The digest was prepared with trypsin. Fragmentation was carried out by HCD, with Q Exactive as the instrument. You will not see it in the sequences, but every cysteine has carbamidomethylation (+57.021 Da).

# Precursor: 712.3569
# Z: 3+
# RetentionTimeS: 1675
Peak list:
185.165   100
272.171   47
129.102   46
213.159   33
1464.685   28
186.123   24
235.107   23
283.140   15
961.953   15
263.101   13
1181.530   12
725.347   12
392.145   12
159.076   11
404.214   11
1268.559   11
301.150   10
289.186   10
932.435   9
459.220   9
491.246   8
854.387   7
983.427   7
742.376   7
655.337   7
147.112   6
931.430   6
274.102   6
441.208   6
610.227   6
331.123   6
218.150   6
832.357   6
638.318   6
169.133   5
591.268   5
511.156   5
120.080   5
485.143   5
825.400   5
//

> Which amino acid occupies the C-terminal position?
K, that is, lysine.

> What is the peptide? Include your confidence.
  LVSADGKPVSPTEESFSN(deam)AAK (99%)

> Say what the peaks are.
120.080 imm(F)
129.102 y1-H2O
147.112 y1
159.076 internal-SA
185.165 a2
186.123 internal-GK
213.159 b2
218.150 y2
235.107 internal-SF
274.102 internal-SAD
289.186 y3
301.150 internal-DGK
331.123 internal-SADG
404.214 y4
491.246 y5
591.268 y11++
638.318 y6
725.347 y7
825.400 y16++
854.387 y8
961.953 y19++
983.427 y9
1181.530 y11
1268.559 y12
1464.685 y14

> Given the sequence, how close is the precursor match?
The calculated m/z equals 712.3549; accordingly, the error equals +2.7 ppm.

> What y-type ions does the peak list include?
y1, y2, y3, y4, y5, y6, y7, y8, y9, y11, y12, y14, y16 and y19.

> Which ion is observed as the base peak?
The identity of the m/z 185.165 peak is a2: the first 2 residues (LV), charge 1+, minus CO.